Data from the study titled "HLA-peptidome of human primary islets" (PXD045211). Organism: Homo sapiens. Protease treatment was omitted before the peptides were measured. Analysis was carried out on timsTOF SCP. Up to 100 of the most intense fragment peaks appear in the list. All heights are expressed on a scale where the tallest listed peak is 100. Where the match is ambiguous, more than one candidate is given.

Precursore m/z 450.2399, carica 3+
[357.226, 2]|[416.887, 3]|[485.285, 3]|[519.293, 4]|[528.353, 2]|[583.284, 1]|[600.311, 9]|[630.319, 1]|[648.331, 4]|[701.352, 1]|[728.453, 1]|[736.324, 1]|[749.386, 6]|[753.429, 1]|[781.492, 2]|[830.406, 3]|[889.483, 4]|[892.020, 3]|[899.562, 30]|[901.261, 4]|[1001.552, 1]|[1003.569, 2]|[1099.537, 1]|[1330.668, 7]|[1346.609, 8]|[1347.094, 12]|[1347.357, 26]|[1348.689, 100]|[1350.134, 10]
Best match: RSLQDTEEKSR
Probability: 90%
Runners-up: nothing close
Monoisotopic mass: 1347.6743 Da
Error: +17.5 ppm
Explained intensity: 53%
Backbone bonds with an ion: 5 of 10
Protein: Pro-glucagon (GCG, P01275)
Residues: 21-31
Residues the ladder does not order: R1-L3, E8-R11
Ions assigned: 519.293 (y4); 648.331 (y5); 749.386 (y6); 357.226 (b3); 485.285 (b4); 600.311 (b5); 701.352 (b6); 830.406 (b7); 630.319 (y5-18); 583.284 (b5-17); 1348.689 (p)